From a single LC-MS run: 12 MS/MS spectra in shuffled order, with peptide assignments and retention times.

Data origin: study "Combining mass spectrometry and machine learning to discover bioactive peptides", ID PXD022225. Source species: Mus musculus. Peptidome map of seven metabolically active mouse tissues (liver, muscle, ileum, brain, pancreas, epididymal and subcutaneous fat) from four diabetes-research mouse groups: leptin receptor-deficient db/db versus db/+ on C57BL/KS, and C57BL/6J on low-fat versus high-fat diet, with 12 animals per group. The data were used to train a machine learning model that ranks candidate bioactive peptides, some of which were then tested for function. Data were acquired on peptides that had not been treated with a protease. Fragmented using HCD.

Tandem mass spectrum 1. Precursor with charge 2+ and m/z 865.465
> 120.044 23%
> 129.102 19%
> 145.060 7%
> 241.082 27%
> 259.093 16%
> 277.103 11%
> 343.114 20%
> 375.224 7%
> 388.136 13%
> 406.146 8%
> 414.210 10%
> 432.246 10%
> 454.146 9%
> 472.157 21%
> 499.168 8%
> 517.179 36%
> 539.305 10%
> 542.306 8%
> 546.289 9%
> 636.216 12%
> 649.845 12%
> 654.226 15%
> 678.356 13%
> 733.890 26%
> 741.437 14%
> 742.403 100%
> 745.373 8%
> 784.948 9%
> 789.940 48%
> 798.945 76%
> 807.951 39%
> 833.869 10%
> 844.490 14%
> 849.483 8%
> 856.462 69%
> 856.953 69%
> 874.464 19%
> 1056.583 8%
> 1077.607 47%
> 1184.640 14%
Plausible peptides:
- RQEKAKDSLQNGKLD, 0.99
Ions assigned: 375.224 = y(3) | 414.210 = b(3) | 432.246 = y(4) | 542.306 = b(4) | 546.289 = y(5) | 649.845 = b(11)++ | 678.356 = b(12)++ | 733.890 = b(13)-NH3++ | 741.437 = b(6) | 742.403 = b(13)++ | 789.940 = b(14)-H2O++ | 798.945 = b(14)++ | 856.462 = b(7) | 856.953 = p-NH3++ | 874.464 = y(8) | 1056.583 = b(9) | 1184.640 = b(10)
RT: 9.8 min

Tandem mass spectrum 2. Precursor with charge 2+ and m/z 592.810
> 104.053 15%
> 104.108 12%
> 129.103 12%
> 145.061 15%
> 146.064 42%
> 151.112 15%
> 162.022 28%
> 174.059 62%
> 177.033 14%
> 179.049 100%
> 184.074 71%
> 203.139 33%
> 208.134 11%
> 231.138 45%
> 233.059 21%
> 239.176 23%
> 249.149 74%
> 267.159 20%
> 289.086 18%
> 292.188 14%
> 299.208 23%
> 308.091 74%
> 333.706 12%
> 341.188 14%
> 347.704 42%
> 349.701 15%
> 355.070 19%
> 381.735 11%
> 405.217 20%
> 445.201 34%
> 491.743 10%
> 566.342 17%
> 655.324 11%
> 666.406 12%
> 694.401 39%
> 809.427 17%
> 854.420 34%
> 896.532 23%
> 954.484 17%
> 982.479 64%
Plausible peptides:
- [+42.0106]-MDPLRAQQLA, 0.99
Ions assigned: 104.053 = imm M | 146.064 = a(1) | 174.059 = b(1) | 203.139 = y(2) | 289.086 = b(2) | 491.743 = b(8)++ | 566.342 = internal PLRAQ | 655.324 = b(5) | 694.401 = internal PLRAQQ | 854.420 = b(7) | 896.532 = y(8) | 954.484 = a(8) | 982.479 = b(8)
RT: 67.4 min

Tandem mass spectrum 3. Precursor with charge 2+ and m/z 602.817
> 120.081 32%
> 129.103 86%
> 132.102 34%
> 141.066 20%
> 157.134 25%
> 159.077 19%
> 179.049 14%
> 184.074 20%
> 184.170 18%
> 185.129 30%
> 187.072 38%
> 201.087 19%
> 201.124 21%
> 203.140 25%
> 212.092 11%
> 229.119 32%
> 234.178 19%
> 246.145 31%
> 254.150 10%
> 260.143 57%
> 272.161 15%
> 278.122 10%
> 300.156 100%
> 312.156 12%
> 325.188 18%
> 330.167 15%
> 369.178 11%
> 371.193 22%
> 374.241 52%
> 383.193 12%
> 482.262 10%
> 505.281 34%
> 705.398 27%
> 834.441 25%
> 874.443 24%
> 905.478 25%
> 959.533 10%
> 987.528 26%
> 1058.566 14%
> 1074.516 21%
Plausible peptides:
- ADLAESIMKNL, 0.99
Ions assigned: 132.102 = y(1) | 157.134 = internal LA-CO | 159.077 = a(2) | 185.129 = internal LA | 187.072 = b(2) | 201.087 = internal AE | 201.124 = internal SI | 229.119 = y(2)-NH3 | 246.145 = y(2) | 260.143 = internal MK | 272.161 = a(3) | 300.156 = b(3) | 312.156 = internal ESI-H2O | 330.167 = internal ESI | 371.193 = b(4) | 374.241 = y(3) | 505.281 = y(4) | 705.398 = y(6) | 834.441 = y(7) | 905.478 = y(8)
RT: 103.8 min

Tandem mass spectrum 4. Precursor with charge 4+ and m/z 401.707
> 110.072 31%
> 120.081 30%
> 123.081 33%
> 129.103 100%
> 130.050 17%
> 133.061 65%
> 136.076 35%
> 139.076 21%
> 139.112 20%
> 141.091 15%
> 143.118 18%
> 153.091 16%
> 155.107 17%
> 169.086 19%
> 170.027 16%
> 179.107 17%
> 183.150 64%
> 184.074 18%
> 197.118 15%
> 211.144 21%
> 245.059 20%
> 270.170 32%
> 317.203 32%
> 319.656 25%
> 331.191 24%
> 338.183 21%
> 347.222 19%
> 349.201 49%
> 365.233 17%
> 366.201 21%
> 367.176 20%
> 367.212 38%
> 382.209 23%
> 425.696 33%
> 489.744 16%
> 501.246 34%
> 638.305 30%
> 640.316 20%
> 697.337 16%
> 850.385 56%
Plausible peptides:
- PINGPFKPDHYRY, 0.99
Ions assigned: 110.072 = imm H | 120.081 = imm F | 136.076 = imm Y | 183.150 = a(2) | 211.144 = b(2) | 319.656 = y(4)++ | 338.183 = y(2) | 382.209 = b(4) | 425.696 = y(6)++ | 489.744 = y(7)++ | 501.246 = y(3) | 638.305 = y(4) | 640.316 = y(10)++ | 697.337 = y(11)++ | 850.385 = y(6)
RT: 80.1 min

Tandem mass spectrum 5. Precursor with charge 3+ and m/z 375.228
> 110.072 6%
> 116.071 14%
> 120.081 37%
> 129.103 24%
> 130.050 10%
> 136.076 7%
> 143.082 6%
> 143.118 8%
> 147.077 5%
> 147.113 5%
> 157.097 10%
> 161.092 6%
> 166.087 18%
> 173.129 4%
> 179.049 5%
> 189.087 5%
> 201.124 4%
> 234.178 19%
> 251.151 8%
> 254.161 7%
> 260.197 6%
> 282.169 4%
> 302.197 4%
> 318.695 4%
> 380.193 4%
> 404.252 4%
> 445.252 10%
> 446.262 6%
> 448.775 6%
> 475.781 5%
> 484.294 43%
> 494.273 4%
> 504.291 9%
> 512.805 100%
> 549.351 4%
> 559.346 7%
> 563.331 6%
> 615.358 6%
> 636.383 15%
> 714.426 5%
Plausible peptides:
- VGPRVGLARAQ, 0.99
Ions assigned: 129.103 = a(2) | 130.050 = y(1)-NH3 | 147.077 = y(1) | 157.097 = b(2) | 254.161 = internal PR | 445.252 = y(4) | 475.781 = y(9)-NH3++ | 484.294 = y(9)++ | 504.291 = y(10)-NH3++ | 512.805 = y(10)++ | 615.358 = y(6) | 714.426 = y(7)
RT: 17.3 min

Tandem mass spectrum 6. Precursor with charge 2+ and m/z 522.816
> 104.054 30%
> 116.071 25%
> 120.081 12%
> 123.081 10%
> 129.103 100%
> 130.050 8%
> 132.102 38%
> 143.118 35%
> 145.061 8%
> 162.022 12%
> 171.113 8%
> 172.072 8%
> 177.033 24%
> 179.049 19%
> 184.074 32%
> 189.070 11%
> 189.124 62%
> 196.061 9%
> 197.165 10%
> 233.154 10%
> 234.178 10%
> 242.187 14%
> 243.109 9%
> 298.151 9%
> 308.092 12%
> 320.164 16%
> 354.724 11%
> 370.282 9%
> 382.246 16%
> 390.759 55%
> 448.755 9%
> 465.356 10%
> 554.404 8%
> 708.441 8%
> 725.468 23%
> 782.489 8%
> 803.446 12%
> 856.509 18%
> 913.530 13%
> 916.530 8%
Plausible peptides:
- KLKIAGNMGL, 0.99
Ions assigned: 104.054 = imm M | 132.102 = y(1) | 171.113 = y(2)-H2O | 189.124 = y(2) | 242.187 = b(2) | 243.109 = internal AGN | 320.164 = y(3) | 354.724 = b(7)-NH3++ | 370.282 = b(3) | 448.755 = b(9)-NH3++ | 465.356 = b(4)-H2O | 554.404 = b(5) | 708.441 = b(7)-NH3 | 725.468 = b(7) | 803.446 = y(8) | 856.509 = b(8) | 913.530 = b(9) | 916.530 = y(9)
RT: 85.3 min

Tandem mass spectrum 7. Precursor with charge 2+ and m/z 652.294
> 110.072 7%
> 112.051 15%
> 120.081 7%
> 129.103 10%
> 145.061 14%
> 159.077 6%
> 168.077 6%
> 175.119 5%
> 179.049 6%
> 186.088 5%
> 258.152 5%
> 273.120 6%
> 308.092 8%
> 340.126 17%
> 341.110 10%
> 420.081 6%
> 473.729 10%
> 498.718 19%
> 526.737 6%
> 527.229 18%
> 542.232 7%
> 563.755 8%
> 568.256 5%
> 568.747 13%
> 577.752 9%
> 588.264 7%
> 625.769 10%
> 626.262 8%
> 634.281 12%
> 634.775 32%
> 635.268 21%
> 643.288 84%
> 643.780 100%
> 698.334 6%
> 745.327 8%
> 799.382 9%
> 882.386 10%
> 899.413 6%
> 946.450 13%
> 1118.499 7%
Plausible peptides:
- QGGDFTRHNGTGG, 0.99
Ions assigned: 110.072 = imm H | 120.081 = imm F | 159.077 = internal GT | 168.077 = b(2)-H2O | 186.088 = b(2) | 273.120 = y(4)-H2O | 340.126 = b(4)-H2O | 341.110 = b(4)-NH3 | 473.729 = y(9)++ | 498.718 = b(9)-NH3++ | 526.737 = b(10)-H2O++ | 527.229 = b(10)-NH3++ | 542.232 = y(6) | 577.752 = b(11)-NH3++ | 588.264 = y(12)++ | 643.288 = p-H2O++ | 643.780 = p-NH3++ | 698.334 = y(7) | 745.327 = b(7)-NH3 | 799.382 = y(8) | 882.386 = b(8)-NH3 | 899.413 = b(8) | 946.450 = y(9) | 1118.499 = y(11)
RT: 7.8 min

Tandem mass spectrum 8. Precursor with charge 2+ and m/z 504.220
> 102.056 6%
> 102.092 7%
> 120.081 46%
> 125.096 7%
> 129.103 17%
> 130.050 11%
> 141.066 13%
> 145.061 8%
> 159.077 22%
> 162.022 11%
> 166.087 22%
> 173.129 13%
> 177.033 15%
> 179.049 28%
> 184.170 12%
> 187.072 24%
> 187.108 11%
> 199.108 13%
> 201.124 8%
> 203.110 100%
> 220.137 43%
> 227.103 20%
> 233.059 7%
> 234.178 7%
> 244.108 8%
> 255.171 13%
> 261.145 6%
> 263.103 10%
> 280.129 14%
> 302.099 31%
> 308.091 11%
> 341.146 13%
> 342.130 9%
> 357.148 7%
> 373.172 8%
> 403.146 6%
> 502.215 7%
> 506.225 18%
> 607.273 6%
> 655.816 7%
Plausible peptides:
- GEDVTPENF, 0.99
Ions assigned: 102.056 = imm E | 120.081 = imm F | 159.077 = a(2) | 166.087 = y(1) | 187.072 = b(2) | 263.103 = y(2)-NH3 | 280.129 = y(2) | 302.099 = b(3) | 341.146 = internal PEN | 502.215 = b(5) | 506.225 = y(4) | 607.273 = y(5)
RT: 40.4 min

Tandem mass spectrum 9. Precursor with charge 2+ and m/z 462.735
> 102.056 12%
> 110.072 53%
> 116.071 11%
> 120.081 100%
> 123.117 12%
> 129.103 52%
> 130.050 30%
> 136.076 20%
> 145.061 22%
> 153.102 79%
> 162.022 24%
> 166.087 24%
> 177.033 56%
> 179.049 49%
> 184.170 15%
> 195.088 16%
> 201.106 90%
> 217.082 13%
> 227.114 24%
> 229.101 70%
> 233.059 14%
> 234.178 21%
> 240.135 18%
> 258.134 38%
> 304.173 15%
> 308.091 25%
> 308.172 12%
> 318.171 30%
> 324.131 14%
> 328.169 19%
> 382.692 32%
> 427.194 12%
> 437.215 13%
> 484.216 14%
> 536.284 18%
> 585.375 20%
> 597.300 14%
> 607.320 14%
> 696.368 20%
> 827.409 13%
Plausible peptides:
- PMVLGHEAA, 0.99
Ions assigned: 102.056 = imm E | 110.072 = imm H | 201.106 = a(2) | 229.101 = b(2) | 308.172 = internal LGH | 318.171 = b(6)++ | 324.131 = internal GHE | 328.169 = b(3) | 382.692 = b(7)++ | 427.194 = y(4) | 437.215 = internal LGHE | 484.216 = y(5) | 597.300 = y(6) | 696.368 = y(7) | 827.409 = y(8)
RT: 25.8 min

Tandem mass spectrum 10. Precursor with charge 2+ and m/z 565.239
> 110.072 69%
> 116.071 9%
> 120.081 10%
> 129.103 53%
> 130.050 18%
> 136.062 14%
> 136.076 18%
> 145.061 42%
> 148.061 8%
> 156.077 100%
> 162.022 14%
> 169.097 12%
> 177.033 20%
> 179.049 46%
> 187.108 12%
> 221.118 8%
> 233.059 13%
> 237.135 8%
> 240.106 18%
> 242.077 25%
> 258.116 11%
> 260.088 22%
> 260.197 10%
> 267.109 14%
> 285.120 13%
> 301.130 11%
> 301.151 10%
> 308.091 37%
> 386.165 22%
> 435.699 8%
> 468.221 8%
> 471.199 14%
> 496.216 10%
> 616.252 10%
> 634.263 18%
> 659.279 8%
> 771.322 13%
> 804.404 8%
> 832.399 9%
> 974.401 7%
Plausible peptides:
- GSDVHYWEH, 0.99
Ions assigned: 110.072 = imm H | 136.076 = imm Y | 145.061 = b(2) | 156.077 = y(1) | 237.135 = internal VH | 242.077 = b(3)-H2O | 260.088 = b(3) | 267.109 = y(2)-H2O | 285.120 = y(2) | 301.130 = internal HY | 386.165 = y(5)++ | 435.699 = y(6)++ | 468.221 = a(5) | 471.199 = y(3) | 496.216 = b(5) | 616.252 = y(4)-H2O | 634.263 = y(4) | 659.279 = b(6) | 771.322 = y(5) | 974.401 = b(8)
RT: 19.8 min

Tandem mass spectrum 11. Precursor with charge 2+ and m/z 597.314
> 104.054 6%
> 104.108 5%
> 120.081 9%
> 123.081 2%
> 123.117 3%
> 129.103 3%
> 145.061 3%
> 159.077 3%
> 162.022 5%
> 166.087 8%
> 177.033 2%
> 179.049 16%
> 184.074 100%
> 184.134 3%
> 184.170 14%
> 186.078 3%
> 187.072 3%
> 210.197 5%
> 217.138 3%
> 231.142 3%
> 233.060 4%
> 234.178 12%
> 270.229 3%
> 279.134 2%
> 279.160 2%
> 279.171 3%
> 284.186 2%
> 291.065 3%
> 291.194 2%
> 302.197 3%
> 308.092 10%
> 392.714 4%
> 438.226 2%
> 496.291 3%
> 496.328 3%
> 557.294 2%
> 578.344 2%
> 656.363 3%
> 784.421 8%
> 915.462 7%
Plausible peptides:
- DAEKLVQMIF, 0.99
Ions assigned: 104.054 = imm M | 120.081 = imm F | 159.077 = a(2) | 166.087 = y(1) | 187.072 = b(2) | 279.171 = y(2) | 392.714 = b(7)++ | 557.294 = b(5) | 656.363 = b(6) | 784.421 = b(7) | 915.462 = b(8)
RT: 105.4 min

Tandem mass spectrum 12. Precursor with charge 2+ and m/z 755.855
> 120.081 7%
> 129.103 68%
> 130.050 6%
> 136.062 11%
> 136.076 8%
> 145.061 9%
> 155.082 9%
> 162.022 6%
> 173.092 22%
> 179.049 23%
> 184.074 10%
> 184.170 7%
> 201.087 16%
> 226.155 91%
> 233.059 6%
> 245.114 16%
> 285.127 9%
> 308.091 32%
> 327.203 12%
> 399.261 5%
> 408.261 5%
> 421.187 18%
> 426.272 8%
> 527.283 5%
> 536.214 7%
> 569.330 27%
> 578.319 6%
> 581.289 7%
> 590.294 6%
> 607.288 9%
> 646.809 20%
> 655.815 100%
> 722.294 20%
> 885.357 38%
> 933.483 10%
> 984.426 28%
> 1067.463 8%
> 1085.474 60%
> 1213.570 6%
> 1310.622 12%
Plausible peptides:
- AEPKTVYWDRDM, 0.99
Ions assigned: 136.076 = imm Y | 173.092 = a(2) | 201.087 = b(2) | 226.155 = internal PK | 327.203 = internal PKT | 421.187 = y(3) | 426.272 = internal PKTV | 527.283 = b(5) | 536.214 = y(4) | 607.288 = y(9)++ | 646.809 = y(10)-H2O++ | 655.815 = y(10)++ | 722.294 = y(5) | 885.357 = y(6) | 984.426 = y(7) | 1067.463 = y(8)-H2O | 1085.474 = y(8) | 1213.570 = y(9) | 1310.622 = y(10)
RT: 46.2 min